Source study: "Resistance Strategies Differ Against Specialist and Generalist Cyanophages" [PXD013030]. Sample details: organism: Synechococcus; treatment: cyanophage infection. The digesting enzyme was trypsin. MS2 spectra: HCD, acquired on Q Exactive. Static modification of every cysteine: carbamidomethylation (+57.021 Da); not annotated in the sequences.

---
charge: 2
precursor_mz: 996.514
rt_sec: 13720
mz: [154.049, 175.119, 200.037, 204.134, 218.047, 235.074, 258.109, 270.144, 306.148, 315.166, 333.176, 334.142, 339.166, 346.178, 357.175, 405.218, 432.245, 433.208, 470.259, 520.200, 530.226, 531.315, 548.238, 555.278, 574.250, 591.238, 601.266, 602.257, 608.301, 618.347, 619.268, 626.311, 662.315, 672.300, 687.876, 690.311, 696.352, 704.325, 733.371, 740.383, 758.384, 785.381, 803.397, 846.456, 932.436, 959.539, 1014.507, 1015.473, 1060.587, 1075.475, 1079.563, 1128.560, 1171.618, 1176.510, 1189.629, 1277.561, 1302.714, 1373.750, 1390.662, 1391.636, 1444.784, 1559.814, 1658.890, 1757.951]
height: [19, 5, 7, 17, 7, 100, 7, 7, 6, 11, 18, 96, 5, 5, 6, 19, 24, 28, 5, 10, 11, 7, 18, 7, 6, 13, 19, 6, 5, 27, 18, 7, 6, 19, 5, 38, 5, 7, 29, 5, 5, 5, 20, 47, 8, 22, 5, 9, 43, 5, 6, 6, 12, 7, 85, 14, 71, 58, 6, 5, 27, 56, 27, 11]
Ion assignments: {"y2 +GK": 204.13, "y3 +E": 333.18, "y4 +V": 432.25, "y5 +V": 531.32, "y6 +S": 618.35, "y7 +D": 733.37, "y8 +I": 846.46, "y9 +I": 959.54, "y10 +T": 1060.59, "y11 +E": 1189.63, "y12 +I": 1302.71, "y13 +A": 1373.75, "y14 +A": 1444.78, "y15 +D": 1559.81, "y16 +V": 1658.89, "y17 +V": 1757.95, "b2 +SM(ox)": 235.07, "b3 +V": 334.14, "b4 +V": 433.21, "b5 +D": 548.24, "b7 +AA": 690.31, "b8 +I": 803.40, "b9 +E": 932.44, "y3-H2O": 315.17, "y11-H2O": 1171.62, "b3-CH4SO": 270.14, "b5-H2O": 530.23, "b6-CH4SO": 555.28, "b6-H2O": 601.27, "b7-CH4SO": 626.31, "b7-H2O": 672.30, "b8-H2O": 785.38, "b10-H2O": 1015.47, "b11-H2O": 1128.56, "a3": 306.15, "a4": 405.22, "a7": 662.32, "DAA internal": 258.11, "M(ox)VV internal": 346.18, "VDAA internal": 357.18}
Matches:
#1 SM(ox)VVDAAIETIIDSVVEGK, 99%
PTMs: oxidation on M2 | Elemental formula: C85H146N20O32S | Intensity explained: 85% | Bond coverage: 16 of 18 | Measured neutral mass: 1991.013 Da | Cleavage: one end was not made by the enzyme